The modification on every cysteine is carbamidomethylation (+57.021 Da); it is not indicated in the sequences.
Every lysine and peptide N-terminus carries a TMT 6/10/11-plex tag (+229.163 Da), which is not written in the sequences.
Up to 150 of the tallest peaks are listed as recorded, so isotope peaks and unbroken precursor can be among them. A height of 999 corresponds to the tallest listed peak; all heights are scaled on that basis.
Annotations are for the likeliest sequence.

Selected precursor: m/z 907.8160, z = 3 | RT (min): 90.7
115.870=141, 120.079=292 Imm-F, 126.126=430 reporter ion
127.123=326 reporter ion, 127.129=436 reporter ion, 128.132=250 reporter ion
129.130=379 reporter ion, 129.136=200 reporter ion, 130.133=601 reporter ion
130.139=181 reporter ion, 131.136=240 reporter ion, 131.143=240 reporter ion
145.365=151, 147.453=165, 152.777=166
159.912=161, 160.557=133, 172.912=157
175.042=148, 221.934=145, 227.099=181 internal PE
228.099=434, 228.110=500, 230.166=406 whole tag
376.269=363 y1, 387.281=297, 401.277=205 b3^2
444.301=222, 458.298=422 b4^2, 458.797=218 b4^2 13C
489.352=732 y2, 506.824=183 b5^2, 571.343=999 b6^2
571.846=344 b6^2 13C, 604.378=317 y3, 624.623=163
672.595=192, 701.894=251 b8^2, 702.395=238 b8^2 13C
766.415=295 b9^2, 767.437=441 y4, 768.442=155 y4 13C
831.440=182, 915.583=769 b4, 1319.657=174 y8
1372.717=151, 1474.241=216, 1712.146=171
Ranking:
#1 KTLNPEFNEEFFYDIK [99%]
Modifications: only the fixed ones
Formula: C120[13C]12H196N23[15N]3O35
Mass error: -15.0 ppm
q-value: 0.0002
Source protein: Rabphilin-3A (Rph3a, P47708)
Residues: 598-613
Taxon: Mus musculus
Stretches of unproven order: K1-L3, F7-N8, E10-F12

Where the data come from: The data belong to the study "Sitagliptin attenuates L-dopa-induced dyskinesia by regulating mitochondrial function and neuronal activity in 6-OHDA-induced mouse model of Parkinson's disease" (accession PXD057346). The sample analysed here came from Mus musculus. Proteolysis: trypsin. Instrument = Orbitrap Exploris 240; fragmentation = HCD.